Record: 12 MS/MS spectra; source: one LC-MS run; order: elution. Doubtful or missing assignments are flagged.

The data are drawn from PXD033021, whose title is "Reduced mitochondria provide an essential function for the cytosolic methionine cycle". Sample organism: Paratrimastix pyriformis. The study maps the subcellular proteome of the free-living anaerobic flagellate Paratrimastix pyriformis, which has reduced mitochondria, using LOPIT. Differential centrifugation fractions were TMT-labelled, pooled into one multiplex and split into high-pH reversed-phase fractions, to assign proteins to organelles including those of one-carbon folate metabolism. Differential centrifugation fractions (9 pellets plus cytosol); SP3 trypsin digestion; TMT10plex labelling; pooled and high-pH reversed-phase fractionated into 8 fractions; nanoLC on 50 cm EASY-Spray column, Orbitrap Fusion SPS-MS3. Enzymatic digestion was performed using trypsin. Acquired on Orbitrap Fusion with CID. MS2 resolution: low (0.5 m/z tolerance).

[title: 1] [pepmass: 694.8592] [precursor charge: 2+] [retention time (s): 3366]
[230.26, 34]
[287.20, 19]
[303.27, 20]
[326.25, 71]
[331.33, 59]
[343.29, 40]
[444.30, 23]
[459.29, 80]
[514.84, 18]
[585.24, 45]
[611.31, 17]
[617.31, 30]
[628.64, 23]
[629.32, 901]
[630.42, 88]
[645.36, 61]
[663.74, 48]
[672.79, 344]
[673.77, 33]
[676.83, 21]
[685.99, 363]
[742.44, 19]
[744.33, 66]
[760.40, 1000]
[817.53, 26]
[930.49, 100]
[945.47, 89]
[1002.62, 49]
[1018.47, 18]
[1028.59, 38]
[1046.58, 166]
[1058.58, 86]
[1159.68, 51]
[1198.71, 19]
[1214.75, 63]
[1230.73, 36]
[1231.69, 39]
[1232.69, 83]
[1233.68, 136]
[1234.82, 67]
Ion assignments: y3 +PAR = 343.29 | y4 +T = 444.30 | y6 +GQ = 629.32 | y7 +N(+0.98) = 744.33 | y8 +W = 930.49 | y9 +Q = 1058.58 | b1 +(+229.16)-T = 331.33 | b2 +Q = 459.29 | b3 +W = 645.36 | b4 +N(+0.98) = 760.40 | b5 +G = 817.53 | b6 +Q = 945.47 | b7 +T = 1046.58 | b9 +PA = 1214.75 | y3-NH3 = 326.25 | y6-H2O = 611.31 | b4-H2O = 742.44 | b7-H2O = 1028.59 | a1 = 303.27 | a3 = 617.31 | p-H2O^2 = 685.99 | y6 isotope = 630.42
Candidates, best first:
1) (+229.16)-TQWN(+0.98)GQTPAR (99%)
Measured neutral mass: 1387.704 Da

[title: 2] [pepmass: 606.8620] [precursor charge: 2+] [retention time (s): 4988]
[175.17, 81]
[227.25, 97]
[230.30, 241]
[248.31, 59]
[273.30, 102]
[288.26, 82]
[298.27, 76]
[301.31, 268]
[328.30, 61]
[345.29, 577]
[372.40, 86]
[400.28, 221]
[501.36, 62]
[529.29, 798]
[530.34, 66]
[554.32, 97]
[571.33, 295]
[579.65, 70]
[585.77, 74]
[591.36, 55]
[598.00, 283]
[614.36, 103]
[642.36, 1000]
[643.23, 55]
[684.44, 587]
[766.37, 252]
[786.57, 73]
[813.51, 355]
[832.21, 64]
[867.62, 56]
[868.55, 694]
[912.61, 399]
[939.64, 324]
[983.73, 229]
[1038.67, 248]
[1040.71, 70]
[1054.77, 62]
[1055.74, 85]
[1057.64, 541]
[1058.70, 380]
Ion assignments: y1 +R = 175.17 | y3 +AV = 345.29 | y5 +PE = 571.33 | y6 +I = 684.44 | y7 +E = 813.51 | y8 +V = 912.61 | b1 +(+229.16)-A = 301.31 | b2 +V = 400.28 | b3 +E = 529.29 | b4 +I = 642.36 | b6 +PE = 868.55 | b7 +A = 939.64 | b8 +V = 1038.67 | y3-NH3 = 328.30 | y5-NH3 = 554.32 | a1 = 273.30 | a2 = 372.40 | a3 = 501.36 | p-H2O^2 = 598.00 | b3 isotope = 530.34 | b4 isotope = 643.23
Candidates, best first:
1) (+229.16)-AVEIPEAVR (99%)
Measured neutral mass: 1211.709 Da; Cleavage: one end was not made by the enzyme

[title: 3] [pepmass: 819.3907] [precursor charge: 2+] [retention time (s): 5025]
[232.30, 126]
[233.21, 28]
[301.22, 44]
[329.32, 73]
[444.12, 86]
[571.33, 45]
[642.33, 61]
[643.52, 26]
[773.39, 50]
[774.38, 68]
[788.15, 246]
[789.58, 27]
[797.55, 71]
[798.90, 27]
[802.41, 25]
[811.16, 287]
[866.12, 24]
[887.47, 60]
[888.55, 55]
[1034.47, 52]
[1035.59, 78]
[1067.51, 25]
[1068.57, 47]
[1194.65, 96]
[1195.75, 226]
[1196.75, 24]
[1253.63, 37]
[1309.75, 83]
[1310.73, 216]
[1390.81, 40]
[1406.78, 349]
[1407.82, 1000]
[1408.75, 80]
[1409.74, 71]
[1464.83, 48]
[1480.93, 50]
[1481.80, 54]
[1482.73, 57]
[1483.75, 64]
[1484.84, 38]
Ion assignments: y2 +GR = 232.30 | y4 +PN(+0.98) = 444.12 | y9 = 1067.51 | y10 +Q = 1195.75 | y12 +GG = 1309.75 | b4 = 571.33 | b5 +A = 642.33 | b6 +M = 773.39 | b7 +N = 887.47 | b8 +F = 1034.47 | b9 +C(+57.02) = 1194.65 | b11 +PN(+0.98) = 1406.78 | a1 = 301.22 | b5 isotope = 643.52 | y10 isotope = 1196.75
Candidates, best first:
1) (+229.16)-VGGQAMNFC(+57.02)PN(+0.98)GR (99%)
Measured neutral mass: 1636.767 Da

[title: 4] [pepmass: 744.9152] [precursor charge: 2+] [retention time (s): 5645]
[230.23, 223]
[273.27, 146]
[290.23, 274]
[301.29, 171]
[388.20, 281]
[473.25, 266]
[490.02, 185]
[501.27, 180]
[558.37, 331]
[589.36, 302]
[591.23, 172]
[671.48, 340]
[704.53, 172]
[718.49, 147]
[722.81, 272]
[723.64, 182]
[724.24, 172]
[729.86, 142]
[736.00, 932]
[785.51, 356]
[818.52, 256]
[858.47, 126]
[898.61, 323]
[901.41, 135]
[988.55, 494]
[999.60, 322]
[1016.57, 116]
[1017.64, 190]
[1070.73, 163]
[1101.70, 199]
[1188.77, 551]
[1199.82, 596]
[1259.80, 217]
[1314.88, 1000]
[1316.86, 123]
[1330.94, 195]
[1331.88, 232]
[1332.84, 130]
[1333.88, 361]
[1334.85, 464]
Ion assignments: y2 +DR = 290.23 | y4 +AE = 490.02 | y5 +T = 591.23 | y6 +L = 704.53 | y7 +N = 818.52 | y9 +GI = 988.55 | y10 +L = 1101.70 | y11 +S = 1188.77 | b1 +(+229.16)-A = 301.29 | b2 +S = 388.20 | b3 +L = 501.27 | b4 +G = 558.37 | b5 +I = 671.48 | b6 +N = 785.51 | b7 +L = 898.61 | b8 +T = 999.60 | b9 +A = 1070.73 | b10 +E = 1199.82 | b11 +D = 1314.88 | a1 = 273.27 | a3 or y4-NH3 = 473.25 | p-H2O^2 = 736.00
Candidates, best first:
1) (+229.16)-ASLGINLTAEDR (99%)
Measured neutral mass: 1487.816 Da; Cleavage: one end was not made by the enzyme

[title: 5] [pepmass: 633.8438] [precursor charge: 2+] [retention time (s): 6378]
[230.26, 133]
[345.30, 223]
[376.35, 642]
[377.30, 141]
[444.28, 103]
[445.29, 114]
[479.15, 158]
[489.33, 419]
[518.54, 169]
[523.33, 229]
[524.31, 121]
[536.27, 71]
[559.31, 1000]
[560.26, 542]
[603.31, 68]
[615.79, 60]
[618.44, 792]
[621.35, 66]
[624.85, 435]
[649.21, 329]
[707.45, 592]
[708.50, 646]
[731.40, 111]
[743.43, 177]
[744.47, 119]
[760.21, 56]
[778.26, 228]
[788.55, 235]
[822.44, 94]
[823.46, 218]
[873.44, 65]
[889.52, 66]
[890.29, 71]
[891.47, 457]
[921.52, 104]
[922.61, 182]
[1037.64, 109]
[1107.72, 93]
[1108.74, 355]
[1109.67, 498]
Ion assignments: y1 +K(+229.16) = 376.35 | y2 +L = 489.33 | y3 +E = 618.44 | y4 +I = 731.40 | y5 +G = 788.55 | y6 +T = 889.52 | y6^2 = 445.29 | b4 = 479.15 | b5 +G = 536.27 | b6 +I = 649.21 | b7 +E = 778.26 | b8 +L = 891.47 | b7-H2O = 760.21 | b8-H2O = 873.44 | a6 = 621.35 | p-H2O^2 = 624.85 | y1 isotope = 377.30
Candidates, best first:
1) DDFTGIELK(+229.16) (99%)
Measured neutral mass: 1265.673 Da

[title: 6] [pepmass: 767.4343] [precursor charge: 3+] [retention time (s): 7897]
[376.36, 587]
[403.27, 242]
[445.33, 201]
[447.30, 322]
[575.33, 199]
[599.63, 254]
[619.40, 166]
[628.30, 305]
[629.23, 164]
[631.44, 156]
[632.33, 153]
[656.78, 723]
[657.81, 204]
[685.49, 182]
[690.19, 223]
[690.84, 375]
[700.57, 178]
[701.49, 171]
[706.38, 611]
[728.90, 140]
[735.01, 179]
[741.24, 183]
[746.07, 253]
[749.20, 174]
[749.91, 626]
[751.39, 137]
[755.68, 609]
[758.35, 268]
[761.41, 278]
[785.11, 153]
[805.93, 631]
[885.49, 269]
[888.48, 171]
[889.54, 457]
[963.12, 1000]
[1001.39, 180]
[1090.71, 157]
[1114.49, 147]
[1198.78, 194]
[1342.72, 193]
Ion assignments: y1 +K(+229.16) = 376.36 | y2 +A = 447.30 | y3 +Q = 575.33 | y4 +D = 690.19 | y5 +A = 761.41 | y6 +Q = 889.54 | b4 = 685.49 | b6 +SI = 885.49 | b9 +LQ(+0.98)A = 1198.78 | b10^2 +G = 628.30 | b11^2 +G = 656.78 | b12^2 +V = 706.38 | b14^2 +QA = 805.93 | b17^2 +DQA = 963.12 | b10-H2O^2 = 619.40 | a2 or y6^2 = 445.33
Candidates, best first:
1) (+229.16)-ENVISILQ(+0.98)AGGVQADQAK(+229.16) (90%)
Measured neutral mass: 2299.281 Da

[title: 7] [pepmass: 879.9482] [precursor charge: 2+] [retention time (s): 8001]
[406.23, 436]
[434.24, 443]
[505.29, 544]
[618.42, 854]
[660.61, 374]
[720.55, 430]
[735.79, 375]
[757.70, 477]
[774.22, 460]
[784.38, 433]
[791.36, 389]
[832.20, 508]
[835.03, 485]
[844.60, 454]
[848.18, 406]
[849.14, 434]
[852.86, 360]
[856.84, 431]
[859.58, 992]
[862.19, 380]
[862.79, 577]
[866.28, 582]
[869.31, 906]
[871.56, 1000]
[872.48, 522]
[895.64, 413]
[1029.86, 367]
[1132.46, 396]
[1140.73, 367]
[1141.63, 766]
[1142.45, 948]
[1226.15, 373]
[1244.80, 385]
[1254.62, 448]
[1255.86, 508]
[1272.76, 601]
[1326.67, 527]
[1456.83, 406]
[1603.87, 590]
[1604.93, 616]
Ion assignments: y10 = 1254.62 | b2 +(+229.16)-GF = 434.24 | b3 +A = 505.29 | b9 = 1272.76 | b11 +AL = 1456.83 | a2 = 406.23 | y5 or b4 = 618.42 | y9 or b8 = 1141.63
Candidates, best first:
1) (+229.16)-GFALSC(+57.02)FQ(+0.98)MALQR (25%)
2) (+229.16)-GFALSC(+57.02)FQMALQ(+0.98)R (25%)
Same sequence; the site is what is uncertain.
Measured neutral mass: 1757.882 Da

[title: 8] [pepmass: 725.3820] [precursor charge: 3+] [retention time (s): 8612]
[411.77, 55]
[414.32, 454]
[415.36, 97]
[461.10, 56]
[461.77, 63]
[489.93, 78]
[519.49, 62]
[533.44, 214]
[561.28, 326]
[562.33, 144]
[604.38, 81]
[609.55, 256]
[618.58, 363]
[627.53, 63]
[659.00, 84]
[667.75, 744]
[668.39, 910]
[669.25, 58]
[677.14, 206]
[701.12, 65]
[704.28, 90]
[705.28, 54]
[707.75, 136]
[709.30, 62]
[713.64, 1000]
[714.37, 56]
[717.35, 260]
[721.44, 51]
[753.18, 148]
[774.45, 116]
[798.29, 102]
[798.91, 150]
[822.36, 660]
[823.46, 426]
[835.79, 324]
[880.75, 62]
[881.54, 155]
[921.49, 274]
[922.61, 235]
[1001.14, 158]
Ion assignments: y4 = 414.32 | y5 +F = 561.28 | y6 +C(+57.02) = 721.44 | y7 +T = 822.36 | y7^2 = 411.77 | b3 +(+229.16)-FNI = 604.38 | b4 +I = 717.35 | b5 +G = 774.45 | b8^2 +FGS = 533.44 | b11^2 +STV = 677.14 | y6-NH3 = 704.28 | b11-H2O^2 = 667.75 | b13-H2O^2 = 798.29 | b6 or y8 = 921.49 | y4 isotope = 415.36 | y5 isotope = 562.33 | y7 isotope = 823.46
Candidates, best first:
1) (+229.16)-FNIIGFGSSTVTC(+57.02)FPAAR (99%)
Measured neutral mass: 2173.124 Da

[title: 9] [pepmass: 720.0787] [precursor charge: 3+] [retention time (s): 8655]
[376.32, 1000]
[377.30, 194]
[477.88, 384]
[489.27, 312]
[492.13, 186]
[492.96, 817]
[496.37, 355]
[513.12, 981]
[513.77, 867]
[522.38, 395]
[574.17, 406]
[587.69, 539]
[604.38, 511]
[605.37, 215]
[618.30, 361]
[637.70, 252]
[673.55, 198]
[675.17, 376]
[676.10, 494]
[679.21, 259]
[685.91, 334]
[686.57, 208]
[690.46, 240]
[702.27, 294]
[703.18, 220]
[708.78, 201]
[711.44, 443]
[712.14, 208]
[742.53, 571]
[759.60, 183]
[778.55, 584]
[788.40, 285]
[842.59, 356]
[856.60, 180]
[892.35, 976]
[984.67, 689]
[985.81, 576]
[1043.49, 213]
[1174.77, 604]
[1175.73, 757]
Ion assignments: y1 +K(+229.16) = 376.32 | y2 +L = 489.27 | y3 +D = 604.38 | y5 +IA = 788.40 | y7 +PV = 984.67 | y7^2 = 492.96 | b8 = 1043.49 | b8^2 = 522.38 | b9 +M = 1174.77 | b9^2 = 587.69 | b11^2 +PV = 685.91 | b12^2 +I = 742.53 | b15^2 +ADL = 892.35 | y1 isotope = 377.30 | y3 isotope = 605.37
Candidates, best first:
1) (+229.16)-QLDDAVTAMPVIADLK(+229.16) (90%)
Measured neutral mass: 2157.214 Da; Cleavage: one end was not made by the enzyme

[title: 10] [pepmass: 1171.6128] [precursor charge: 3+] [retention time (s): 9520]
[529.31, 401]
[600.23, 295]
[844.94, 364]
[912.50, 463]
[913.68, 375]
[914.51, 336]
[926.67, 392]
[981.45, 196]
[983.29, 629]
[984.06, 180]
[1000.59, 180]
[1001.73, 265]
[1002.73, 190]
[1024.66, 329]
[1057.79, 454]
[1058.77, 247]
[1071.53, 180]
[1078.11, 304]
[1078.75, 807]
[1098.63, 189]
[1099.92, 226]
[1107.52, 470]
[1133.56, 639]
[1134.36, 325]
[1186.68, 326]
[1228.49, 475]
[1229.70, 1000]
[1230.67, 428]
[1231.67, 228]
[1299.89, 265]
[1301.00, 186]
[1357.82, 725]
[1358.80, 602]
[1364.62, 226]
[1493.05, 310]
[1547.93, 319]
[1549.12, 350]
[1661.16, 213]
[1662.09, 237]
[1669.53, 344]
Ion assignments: y10 = 1000.59 | y11 +G = 1057.79 | y12 +E = 1186.68 | y15 +TFL = 1547.93 | y17^2 +YL = 912.50 | y18^2 +H = 981.45 | y20^2 +PP = 1078.11 | b3 +(+229.16)-LAD = 529.31 | b4 +A = 600.23 | b7 +WQS = 1001.73 | b9 +LD = 1229.70 | b10 +Q = 1357.82 | b13^2 +PPH = 844.94 | b14^2 +Y = 926.67 | b15^2 +L = 983.29 | b17^2 +TF = 1107.52 | b19^2 +LE = 1228.49 | b23^2 = 1364.62 | b29^2 = 1669.53 | b16-H2O^2 = 1024.66 | y13 or y24^2 = 1299.89 | b7 isotope = 1002.73 | y11 isotope = 1058.77 | b9 isotope = 1230.67 | b10 isotope = 1358.80
Candidates, best first:
1) (+229.16)-LADAWQSLDQPPHYLTFLEGSGAALQQAVR as its M+1 isotope (99%)
Measured neutral mass: 3511.817 Da (M+1 peak)

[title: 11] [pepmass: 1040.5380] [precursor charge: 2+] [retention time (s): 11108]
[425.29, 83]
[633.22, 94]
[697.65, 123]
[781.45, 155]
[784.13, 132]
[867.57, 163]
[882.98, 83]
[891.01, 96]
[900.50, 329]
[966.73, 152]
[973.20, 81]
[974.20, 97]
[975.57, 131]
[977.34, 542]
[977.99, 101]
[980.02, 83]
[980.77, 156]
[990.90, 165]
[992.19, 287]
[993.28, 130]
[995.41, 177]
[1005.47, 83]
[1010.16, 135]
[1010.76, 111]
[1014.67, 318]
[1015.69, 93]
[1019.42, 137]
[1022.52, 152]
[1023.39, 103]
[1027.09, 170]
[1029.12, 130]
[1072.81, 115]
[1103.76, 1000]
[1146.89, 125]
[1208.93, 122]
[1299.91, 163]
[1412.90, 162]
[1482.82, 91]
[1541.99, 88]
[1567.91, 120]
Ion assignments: y6 = 781.45 | y8 +PV = 977.34 | y13 = 1482.82 | b9 = 1103.76 | b11 +PV = 1299.91 | b12 +L = 1412.90 | b13 +E = 1541.99 | b7-H2O = 867.57 | b8-H2O = 1014.67 | b8-H2O isotope = 1015.69
Candidates, best first:
1) (+229.16)-AALLGETFAPVLEEEFD (90%)
Measured neutral mass: 2079.061 Da; Cleavage: one end was not made by the enzyme

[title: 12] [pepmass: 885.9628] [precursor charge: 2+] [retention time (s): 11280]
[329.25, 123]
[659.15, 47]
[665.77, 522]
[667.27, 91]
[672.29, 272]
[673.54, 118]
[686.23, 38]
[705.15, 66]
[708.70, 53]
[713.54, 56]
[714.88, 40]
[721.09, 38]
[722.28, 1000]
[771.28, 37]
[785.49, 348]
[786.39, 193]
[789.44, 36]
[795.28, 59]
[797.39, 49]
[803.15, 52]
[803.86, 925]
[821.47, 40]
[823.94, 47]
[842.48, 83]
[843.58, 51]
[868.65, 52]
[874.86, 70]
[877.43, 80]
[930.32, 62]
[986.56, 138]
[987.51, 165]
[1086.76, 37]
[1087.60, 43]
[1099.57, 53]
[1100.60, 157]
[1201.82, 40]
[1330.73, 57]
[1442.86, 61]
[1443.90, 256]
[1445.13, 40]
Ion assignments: y8 = 986.56 | y9 +L = 1099.57 | b4 = 672.29 | b5 +L = 785.49 | b6 +G = 842.48 | b8 +PF = 1086.76 | b11 +NEL = 1442.86 | y5-H2O = 667.27 | b1 or y2 = 329.25 | b5 isotope = 786.39 | b6 isotope = 843.58
Candidates, best first:
1) (+229.16)-VDEVLGPFNELYF (99%)
Measured neutral mass: 1769.911 Da; Cleavage: one end was not made by the enzyme